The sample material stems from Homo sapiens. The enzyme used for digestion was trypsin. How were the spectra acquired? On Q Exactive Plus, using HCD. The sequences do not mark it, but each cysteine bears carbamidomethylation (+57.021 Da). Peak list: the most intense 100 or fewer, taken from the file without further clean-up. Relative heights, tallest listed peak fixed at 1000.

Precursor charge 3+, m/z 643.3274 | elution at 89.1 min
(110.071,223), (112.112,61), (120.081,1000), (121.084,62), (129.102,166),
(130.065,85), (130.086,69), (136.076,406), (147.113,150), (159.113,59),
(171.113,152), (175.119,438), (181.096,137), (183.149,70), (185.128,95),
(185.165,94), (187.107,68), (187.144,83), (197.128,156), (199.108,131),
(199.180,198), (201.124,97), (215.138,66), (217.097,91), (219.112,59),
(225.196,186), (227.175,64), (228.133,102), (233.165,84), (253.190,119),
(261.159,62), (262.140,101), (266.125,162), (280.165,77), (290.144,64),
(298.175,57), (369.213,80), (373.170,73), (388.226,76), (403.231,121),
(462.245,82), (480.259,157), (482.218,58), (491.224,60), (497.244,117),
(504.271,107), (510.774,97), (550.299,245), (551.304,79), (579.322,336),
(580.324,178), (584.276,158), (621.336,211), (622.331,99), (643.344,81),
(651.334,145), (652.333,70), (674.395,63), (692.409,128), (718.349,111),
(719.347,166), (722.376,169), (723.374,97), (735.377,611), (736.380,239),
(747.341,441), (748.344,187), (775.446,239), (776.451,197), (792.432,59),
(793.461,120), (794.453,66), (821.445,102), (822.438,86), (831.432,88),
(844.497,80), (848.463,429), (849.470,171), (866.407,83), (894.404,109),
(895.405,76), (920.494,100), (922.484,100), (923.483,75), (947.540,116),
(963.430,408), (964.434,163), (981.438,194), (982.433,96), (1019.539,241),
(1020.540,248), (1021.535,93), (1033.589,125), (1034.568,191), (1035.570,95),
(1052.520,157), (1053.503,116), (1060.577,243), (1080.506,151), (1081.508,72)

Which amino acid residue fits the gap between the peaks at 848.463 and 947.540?
The interval measures 99.077 and matches valine (V), residue mass 99.068.

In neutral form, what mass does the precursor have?
It is 1926.960 Da, since (m/z − 1.00728) × 3 gives that value.

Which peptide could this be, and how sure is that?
{"RQPDSYFSVLNAFIDR": "near certain, 99%"}

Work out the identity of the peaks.
120.081 -> immonium F; 121.084 -> immonium F 13C; 136.076 -> immonium Y; 159.113 -> internal-SV-CO; 175.119 -> y1; 187.107 -> internal-SV; 219.112 -> internal-AF; 228.133 -> internal-LN; 233.165 -> internal-FI-CO; 261.159 -> internal-FI; 290.144 -> y2; 403.231 -> y3; 482.218 -> b8-H2O^2; 491.224 -> b8^2; 497.244 -> b4; 550.299 -> y4; 551.304 -> y4 13C; 584.276 -> b5; 621.336 -> y5; 718.349 -> y6-NH3; 719.347 -> a6; 735.377 -> y6; 736.380 -> y6 13C; 747.341 -> b6; 748.344 -> b6 13C; 831.432 -> y7-NH3; 848.463 -> y7; 849.470 -> y7 13C; 894.404 -> b7; 895.405 -> b7 13C; 947.540 -> y8; 963.430 -> b8-H2O; 964.434 -> b8-H2O 13C; 981.438 -> b8; 982.433 -> b8 13C; 1034.568 -> y9; 1035.570 -> y9 13C; 1052.520 -> a9; 1080.506 -> b9; 1081.508 -> b9 13C
Probable second peptide in the scan: HQTLVLTLPTVAFLEDK/3 at m/z 642.36, with 147.113 -> y1; 262.140 -> y2; 266.125 -> b2; 480.259 -> b4; 579.322 -> b5; 651.334 -> y5; 692.409 -> b6; 793.461 -> b7; 922.484 -> y8; 1019.539 -> y9